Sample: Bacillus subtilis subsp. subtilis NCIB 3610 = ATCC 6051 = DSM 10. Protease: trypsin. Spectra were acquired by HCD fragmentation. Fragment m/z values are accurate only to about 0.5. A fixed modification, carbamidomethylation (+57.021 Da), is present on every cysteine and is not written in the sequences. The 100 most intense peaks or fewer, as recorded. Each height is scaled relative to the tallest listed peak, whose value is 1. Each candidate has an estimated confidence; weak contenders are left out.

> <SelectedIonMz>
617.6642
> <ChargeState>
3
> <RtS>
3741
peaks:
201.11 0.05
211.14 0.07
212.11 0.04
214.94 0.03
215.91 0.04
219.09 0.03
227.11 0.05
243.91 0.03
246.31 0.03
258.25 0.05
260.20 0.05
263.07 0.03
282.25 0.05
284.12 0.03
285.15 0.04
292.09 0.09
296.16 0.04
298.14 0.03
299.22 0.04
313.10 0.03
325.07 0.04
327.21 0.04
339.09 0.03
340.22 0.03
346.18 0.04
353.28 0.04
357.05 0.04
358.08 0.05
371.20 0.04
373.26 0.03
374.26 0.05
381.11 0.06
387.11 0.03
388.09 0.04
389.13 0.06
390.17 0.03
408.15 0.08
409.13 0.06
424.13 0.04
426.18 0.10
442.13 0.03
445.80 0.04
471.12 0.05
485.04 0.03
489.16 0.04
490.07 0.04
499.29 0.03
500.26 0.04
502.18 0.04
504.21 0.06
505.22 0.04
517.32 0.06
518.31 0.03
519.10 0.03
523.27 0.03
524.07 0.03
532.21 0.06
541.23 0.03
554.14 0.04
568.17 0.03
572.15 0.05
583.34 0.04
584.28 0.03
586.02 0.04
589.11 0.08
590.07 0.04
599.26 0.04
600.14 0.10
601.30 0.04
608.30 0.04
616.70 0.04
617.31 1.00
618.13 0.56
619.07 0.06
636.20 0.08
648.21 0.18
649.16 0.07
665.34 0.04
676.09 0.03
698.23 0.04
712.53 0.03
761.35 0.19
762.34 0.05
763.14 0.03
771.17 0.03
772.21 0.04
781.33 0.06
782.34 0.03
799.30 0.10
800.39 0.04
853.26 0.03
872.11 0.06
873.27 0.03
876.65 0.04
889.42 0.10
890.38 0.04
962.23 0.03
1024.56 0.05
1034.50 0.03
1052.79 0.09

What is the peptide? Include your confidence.
QSPIPIYYQIMEQLK [99%]

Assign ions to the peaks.
* 761.35 = y6
* 648.21 = y5
* 799.30 = b7
* 889.42 = y7
* 426.18 = b4
* 636.20 = b6
* 408.15 = b4-H2O
* 649.16 = y5 isotope
* 517.32 = y4
* 381.11 = y6++
* 762.34 = y6 isotope
* 260.20 = y2
* 388.09 = y3
* 800.39 = b7 isotope
* 890.38 = y7 isotope
* 215.91 = b2
* 285.15 = a3
* 313.10 = b3
* 523.27 = b5

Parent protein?
HTH-type transcriptional repressor NagR (nagR, O34817), residues 6 to 20.

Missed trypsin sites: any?
It has none.

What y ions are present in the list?
y2, y3, y4, y5, y6 and y7.